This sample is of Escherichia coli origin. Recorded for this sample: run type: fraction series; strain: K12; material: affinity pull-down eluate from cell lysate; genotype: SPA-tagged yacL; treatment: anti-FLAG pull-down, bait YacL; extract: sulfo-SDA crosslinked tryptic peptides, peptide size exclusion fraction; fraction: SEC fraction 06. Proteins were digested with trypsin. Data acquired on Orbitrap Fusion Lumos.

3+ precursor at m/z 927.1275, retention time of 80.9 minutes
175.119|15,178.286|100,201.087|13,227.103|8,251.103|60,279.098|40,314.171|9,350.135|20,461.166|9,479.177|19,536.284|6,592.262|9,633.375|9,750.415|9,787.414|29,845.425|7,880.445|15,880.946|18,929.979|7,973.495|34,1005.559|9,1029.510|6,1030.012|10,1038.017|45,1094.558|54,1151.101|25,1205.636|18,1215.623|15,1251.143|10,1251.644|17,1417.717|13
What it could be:
1. DYAELLESVADRPDAEMLQTMLLR [0.99]
Modifications: none | Chemical formula: C119H195N31O41S2 | Calculated mass: 2778.3568 Da | Error: +1.4 ppm | Intensity explained: 80% | Cleavages seen: 14 of 23 | Source protein: Ribonuclease R (rnr, P21499) | Precursor neutral mass: 2778.361 Da
Fragment matches: 175.12 [y1] | 633.38 [y5] | 1005.56 [y8] | 1205.64 [y10] | 1417.72 [y12] | 787.41 [y13(2+)] | 880.45 [y15(2+)] | 929.98 [y16(2+)] | 973.50 [y17(2+)] | 1038.02 [y18(2+)] | 1094.56 [y19(2+)] | 1151.10 [y20(2+)] | 1215.62 [y21(2+)] | 1251.14 [y22(2+)] | 279.10 [b2] | 350.14 [b3] | 479.18 [b4] | 592.26 [b5] | 1029.51 [y18-NH3(2+)] | 461.17 [b4-H2O] | 251.10 [a2] | 201.09 [int(AE)] | 314.17 [int(AEL)] | 880.95 [y15(2+)+i] | 1030.01 [y18-NH3(2+)+i] | 1251.64 [y22(2+)+i]